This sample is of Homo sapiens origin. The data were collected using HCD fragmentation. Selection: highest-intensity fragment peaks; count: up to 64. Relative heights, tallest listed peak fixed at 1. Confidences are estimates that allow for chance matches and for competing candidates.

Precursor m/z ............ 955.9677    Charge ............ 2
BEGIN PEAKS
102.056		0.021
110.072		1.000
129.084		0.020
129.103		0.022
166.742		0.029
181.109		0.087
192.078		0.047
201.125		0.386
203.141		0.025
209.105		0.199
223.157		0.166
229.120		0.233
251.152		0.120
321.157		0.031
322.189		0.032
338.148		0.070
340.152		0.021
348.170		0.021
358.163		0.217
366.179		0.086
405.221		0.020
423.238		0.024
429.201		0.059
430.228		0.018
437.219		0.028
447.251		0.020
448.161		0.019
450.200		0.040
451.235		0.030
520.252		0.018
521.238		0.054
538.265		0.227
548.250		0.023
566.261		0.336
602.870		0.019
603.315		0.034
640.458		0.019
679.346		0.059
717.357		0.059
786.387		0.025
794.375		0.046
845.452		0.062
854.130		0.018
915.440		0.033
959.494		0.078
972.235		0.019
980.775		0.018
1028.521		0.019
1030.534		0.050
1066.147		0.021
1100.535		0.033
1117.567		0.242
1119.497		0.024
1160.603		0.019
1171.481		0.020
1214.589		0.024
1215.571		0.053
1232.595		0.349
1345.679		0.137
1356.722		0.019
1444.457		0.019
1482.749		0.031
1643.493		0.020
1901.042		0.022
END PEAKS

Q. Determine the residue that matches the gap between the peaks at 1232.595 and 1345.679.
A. The spacing comes out at 113.084. That corresponds to leucine or isoleucine (L/I), residue mass 113.084.

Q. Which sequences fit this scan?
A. DLEAHIDSANKNRDEAI
Confidence in the match: 99%
Close rivals: none

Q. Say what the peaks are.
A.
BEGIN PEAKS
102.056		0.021 [E immonium]
110.072		1.000 [H immonium]
129.084		0.020 [n/a]
129.103		0.022 [n/a]
166.742		0.029 [n/a]
181.109		0.087 [internal AH-CO]
192.078		0.047 [n/a]
201.125		0.386 [a2]
203.141		0.025 [y2]
209.105		0.199 [internal AH]
223.157		0.166 [internal HI-CO]
229.120		0.233 [b2]
251.152		0.120 [internal HI]
321.157		0.031 [n/a]
322.189		0.032 [internal AHI]
338.148		0.070 [internal EAH]
340.152		0.021 [b3-H2O]
348.170		0.021 [n/a]
358.163		0.217 [b3]
366.179		0.086 [internal HID]
405.221		0.020 [n/a]
423.238		0.024 [n/a]
429.201		0.059 [b4]
430.228		0.018 [n/a]
437.219		0.028 [internal AHID]
447.251		0.020 [n/a]
448.161		0.019 [n/a]
450.200		0.040 [n/a]
451.235		0.030 [internal LEAH]
520.252		0.018 [n/a]
521.238		0.054 [n/a]
538.265		0.227 [a5]
548.250		0.023 [b5-H2O]
566.261		0.336 [b5]
602.870		0.019 [n/a]
603.315		0.034 [y5]
640.458		0.019 [n/a]
679.346		0.059 [b6]
717.357		0.059 [y6]
786.387		0.025 [n/a]
794.375		0.046 [b7]
845.452		0.062 [y7]
854.130		0.018 [n/a]
915.440		0.033 [n/a]
959.494		0.078 [y8]
972.235		0.019 [n/a]
980.775		0.018 [n/a]
1028.521		0.019 [n/a]
1030.534		0.050 [y9]
1066.147		0.021 [n/a]
1100.535		0.033 [y10-NH3]
1117.567		0.242 [y10]
1119.497		0.024 [n/a]
1160.603		0.019 [n/a]
1171.481		0.020 [n/a]
1214.589		0.024 [y11-H2O]
1215.571		0.053 [y11-NH3]
1232.595		0.349 [y11]
1345.679		0.137 [y12]
1356.722		0.019 [n/a]
1444.457		0.019 [n/a]
1482.749		0.031 [y13]
1643.493		0.020 [n/a]
1901.042		0.022 [n/a]
END PEAKS